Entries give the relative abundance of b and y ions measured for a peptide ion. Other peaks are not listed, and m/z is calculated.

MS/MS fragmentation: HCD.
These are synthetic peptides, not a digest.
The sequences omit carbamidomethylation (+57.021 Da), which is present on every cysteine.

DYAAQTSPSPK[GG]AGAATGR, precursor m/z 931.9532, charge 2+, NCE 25
232.140/4 y2,
279.098/6 b2,
333.188/5 y3,
350.135/20 b3,
404.225/8 y4,
421.172/16 b4,
532.284/10 y6,
549.230/13 b5,
563.802/7 y11²⁺,
603.321/11 y7,
607.318/7 y12²⁺,
650.278/17 b6,
657.842/3 y13²⁺,
721.871/15 y14²⁺,
737.310/11 b7,
757.390/18 y15²⁺,
792.908/12 y16²⁺,
874.440/4 y17²⁺,
921.395/3 b9,
942.512/23 y9,
1029.544/5 y10,
1126.596/100 y11,
1213.628/45 y12,
1260.585/5 b11,
1314.676/39 y13,
1331.623/4 b12,
1442.735/13 y14,
1459.681/2 b14,
1513.772/3 y15,
1530.718/2 b15

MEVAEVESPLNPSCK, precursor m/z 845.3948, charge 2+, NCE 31
147.113/3 y1,
261.090/89 b2,
307.143/13 y2,
360.159/44 b3,
394.175/8 y3,
431.196/14 b4,
491.228/100 y4,
560.238/21 b5,
605.271/25 y5,
659.307/5 b6,
718.355/3 y6,
788.349/4 b7,
815.408/56 y7,
875.382/1 b8,
902.440/48 y8,
1031.483/47 y9,
1130.551/34 y10,
1259.594/21 y11,
1330.631/23 y12,
1429.699/6 y13

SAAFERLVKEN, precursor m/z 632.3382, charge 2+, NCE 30
133.061/10 y1,
159.076/35 b2,
230.114/22 b3,
262.103/9 y2,
390.198/35 y3,
489.267/5 y4,
501.790/6 b9²⁺,
517.785/13 y8²⁺,
553.304/25 y9²⁺,
566.311/100 b10²⁺,
588.822/12 y10²⁺,
662.326/13 b6,
758.452/7 y6,
775.410/21 b7,
874.478/77 b8,
887.495/11 y7,
1002.573/52 b9,
1034.563/15 y8,
1105.600/14 y9,
1131.616/6 b10

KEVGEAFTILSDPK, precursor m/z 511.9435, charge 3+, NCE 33
147.113/21 y1,
244.166/100 y2,
258.145/4 b2,
357.213/2 b3,
359.193/4 y3,
431.719/5 b8²⁺,
446.225/15 y4,
543.277/10 b5,
544.803/1 b10²⁺,
559.309/37 y5,
614.314/26 b6,
672.393/17 y6,
761.383/14 b7,
773.440/12 y7,
862.430/14 b8,
975.515/6 b9

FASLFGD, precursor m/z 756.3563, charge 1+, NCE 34
191.066/4 y2,
219.113/43 b2,
306.145/100 b3,
338.135/54 y3,
419.229/25 b4,
451.219/6 y4,
566.297/7 b5